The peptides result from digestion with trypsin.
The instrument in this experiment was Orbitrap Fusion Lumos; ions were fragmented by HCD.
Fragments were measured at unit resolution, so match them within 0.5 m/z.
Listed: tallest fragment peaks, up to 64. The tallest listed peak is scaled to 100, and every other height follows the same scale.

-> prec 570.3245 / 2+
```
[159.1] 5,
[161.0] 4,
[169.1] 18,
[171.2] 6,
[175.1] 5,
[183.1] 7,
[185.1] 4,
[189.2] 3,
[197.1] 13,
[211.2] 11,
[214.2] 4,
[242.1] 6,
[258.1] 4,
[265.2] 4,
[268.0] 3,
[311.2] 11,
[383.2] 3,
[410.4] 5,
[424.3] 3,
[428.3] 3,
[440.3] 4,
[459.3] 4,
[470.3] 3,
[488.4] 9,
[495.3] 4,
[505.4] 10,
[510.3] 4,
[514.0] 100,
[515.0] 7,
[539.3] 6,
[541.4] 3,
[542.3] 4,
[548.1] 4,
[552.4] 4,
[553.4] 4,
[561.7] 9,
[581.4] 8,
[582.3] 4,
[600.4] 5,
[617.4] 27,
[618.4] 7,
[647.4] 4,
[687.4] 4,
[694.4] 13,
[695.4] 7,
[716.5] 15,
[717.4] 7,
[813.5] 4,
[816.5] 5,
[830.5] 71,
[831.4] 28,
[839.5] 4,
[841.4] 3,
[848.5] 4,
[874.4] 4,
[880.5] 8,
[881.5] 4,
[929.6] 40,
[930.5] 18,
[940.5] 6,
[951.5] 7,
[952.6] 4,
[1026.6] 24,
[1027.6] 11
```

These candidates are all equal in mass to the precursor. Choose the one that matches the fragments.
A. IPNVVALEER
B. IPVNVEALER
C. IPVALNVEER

B, IPVNVEALER. Tally of matched b and y ions: 8 for A, 10 for B and 6 for C.

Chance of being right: 99%
Assignments:
- y1, 175.1
- b2, 211.2
- b4, 424.3
- y4-H2O, 470.3
- y4, 488.4
- a5, 495.3
- y9 2+, 514.0
- y5-NH3, 600.4
- y5, 617.4
- y5 iso1, 618.4
- y6, 716.5
- y6 iso1, 717.4
- y7-NH3, 813.5
- y7, 830.5
- y7 iso1, 831.4
- y8, 929.6
- y8 iso1, 930.5
- y9, 1026.6
- y9 iso1, 1027.6